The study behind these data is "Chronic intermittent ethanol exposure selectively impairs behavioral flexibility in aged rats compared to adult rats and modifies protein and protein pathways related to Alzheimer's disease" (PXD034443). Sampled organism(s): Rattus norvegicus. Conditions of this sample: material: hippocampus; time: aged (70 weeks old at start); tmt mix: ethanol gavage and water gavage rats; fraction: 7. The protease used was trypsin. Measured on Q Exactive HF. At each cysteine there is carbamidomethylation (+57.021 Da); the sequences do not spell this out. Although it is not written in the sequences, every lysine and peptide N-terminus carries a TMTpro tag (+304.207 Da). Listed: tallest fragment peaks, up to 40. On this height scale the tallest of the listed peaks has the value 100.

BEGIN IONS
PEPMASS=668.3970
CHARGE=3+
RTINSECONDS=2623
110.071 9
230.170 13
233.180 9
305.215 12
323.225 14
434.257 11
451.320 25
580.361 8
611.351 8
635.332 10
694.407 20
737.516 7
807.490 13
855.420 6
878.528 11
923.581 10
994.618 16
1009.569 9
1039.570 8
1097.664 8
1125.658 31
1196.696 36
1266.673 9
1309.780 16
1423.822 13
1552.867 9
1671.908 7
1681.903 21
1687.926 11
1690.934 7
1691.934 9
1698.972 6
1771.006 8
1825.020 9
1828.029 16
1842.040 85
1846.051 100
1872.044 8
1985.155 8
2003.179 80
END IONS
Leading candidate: KGEAMALNEK
Match probability: 0.99
Modified residues: only the fixed ones; Chemical formula: C69[13C]21H154N16[15N]6O25S; Theoretical neutral mass: 2002.1703 Da; Matched intensity: 47%; Precursor neutral mass: 2002.169 Da; Residues whose order the peaks leave open: G2-E3
Assigned peaks: [(305.215, "cleaved tag"), (451.320, "y1"), (580.361, "y2"), (694.407, "y3"), (737.516, "b1"), (807.490, "y4"), (878.528, "y5"), (923.581, "b3"), (994.618, "b4"), (1009.569, "y6"), (1097.664, "a5"), (1125.658, "b5"), (1196.696, "b6"), (1266.673, "y9"), (1309.780, "b7"), (1423.822, "b8"), (1552.867, "b9"), (2003.179, "precursor")]